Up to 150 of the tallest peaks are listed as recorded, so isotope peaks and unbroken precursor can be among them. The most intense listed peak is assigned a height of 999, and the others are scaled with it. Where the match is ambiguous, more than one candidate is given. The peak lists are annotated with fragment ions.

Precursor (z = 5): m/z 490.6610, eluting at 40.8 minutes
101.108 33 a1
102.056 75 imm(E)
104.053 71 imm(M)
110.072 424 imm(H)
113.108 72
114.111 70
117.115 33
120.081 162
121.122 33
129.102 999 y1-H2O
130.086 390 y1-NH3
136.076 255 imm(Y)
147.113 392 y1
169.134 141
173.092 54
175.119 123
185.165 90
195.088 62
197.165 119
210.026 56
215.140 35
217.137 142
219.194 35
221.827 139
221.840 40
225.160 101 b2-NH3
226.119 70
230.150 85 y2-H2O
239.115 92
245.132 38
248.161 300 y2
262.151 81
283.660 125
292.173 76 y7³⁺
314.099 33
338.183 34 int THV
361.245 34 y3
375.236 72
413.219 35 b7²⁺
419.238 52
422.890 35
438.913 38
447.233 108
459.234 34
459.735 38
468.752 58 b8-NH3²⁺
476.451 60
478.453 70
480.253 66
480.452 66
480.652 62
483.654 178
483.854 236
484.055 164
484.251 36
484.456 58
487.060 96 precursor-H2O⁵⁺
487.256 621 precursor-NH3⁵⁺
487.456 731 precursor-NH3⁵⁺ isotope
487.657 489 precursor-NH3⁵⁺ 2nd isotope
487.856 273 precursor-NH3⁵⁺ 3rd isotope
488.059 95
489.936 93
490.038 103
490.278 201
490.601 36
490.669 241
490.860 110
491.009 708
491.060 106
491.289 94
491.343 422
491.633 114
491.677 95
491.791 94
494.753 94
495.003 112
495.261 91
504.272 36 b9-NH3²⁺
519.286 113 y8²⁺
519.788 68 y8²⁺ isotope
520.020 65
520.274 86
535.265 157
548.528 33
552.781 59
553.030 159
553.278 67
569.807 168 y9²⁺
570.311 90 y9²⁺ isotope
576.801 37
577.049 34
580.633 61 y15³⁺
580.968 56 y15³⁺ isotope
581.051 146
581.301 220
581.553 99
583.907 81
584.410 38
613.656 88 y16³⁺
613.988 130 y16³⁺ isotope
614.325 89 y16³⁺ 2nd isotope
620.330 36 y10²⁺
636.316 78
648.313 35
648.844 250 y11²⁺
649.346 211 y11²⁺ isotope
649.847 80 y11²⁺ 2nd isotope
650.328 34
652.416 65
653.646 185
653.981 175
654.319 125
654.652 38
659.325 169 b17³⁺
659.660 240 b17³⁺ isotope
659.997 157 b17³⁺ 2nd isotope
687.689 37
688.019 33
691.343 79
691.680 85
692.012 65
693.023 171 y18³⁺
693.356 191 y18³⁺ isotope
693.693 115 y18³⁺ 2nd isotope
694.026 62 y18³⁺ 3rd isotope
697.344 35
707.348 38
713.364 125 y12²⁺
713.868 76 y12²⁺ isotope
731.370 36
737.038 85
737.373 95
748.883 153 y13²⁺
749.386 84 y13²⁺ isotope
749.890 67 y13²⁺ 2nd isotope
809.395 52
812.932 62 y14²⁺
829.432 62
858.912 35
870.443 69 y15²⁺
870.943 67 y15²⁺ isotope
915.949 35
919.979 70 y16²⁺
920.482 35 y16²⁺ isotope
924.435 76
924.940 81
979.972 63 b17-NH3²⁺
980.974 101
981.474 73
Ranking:
1) KLMTHVDKAEGTTYRDELLTK, 99%
Modifications: none | Molecular formula: C106H177N29O35S | Organism: Homo sapiens | Observed mass: 2448.269 Da | Order taken from the database: K1-M3, T4-H5, R15-E17

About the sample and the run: Material from Homo sapiens was analysed. The sample: material: kidney tissue; method: LC-MS/MS, Q Exactive HF. Proteolysis was carried out with trypsin. Note that fragmentation was by HCD.